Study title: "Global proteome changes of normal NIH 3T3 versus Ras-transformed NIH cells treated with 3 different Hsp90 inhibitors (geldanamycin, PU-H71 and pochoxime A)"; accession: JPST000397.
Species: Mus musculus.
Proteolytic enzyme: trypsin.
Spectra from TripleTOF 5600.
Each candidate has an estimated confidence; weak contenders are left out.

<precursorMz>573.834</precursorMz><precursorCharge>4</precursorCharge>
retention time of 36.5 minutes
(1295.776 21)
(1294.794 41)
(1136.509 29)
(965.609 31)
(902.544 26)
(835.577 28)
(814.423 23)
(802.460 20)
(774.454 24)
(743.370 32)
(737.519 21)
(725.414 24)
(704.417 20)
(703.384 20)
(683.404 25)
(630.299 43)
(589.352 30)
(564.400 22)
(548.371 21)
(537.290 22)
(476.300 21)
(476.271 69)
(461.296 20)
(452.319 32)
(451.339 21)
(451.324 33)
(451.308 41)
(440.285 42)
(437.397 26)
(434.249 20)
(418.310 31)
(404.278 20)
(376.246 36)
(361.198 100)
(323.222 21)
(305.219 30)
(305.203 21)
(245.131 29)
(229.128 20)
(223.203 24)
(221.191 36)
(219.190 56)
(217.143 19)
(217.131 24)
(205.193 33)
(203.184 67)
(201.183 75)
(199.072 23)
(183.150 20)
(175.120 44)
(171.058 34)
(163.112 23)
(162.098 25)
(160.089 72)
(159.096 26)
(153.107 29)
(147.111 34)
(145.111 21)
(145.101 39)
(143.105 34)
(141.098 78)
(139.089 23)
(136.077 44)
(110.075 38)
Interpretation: [+304.2054]-K[+304.2054]VELSEALALGPDWR
Certainty: 0.99
Theoretical neutral mass: 2291.3099 Da
Cleavages seen: 9 of 14
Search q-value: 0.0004
Species: Mus musculus
Observed mass: 2291.307 Da
Order taken from the database: V2-E3, L4-E6, G11-D13
Peak labels: 175.120 (y1) | 361.198 (y2) | 630.299 (y5) | 743.370 (y6) | 814.423 (y7) | 737.519 (b1) | 965.609 (b3) | 1294.794 (b6) | 683.404 (b7^2)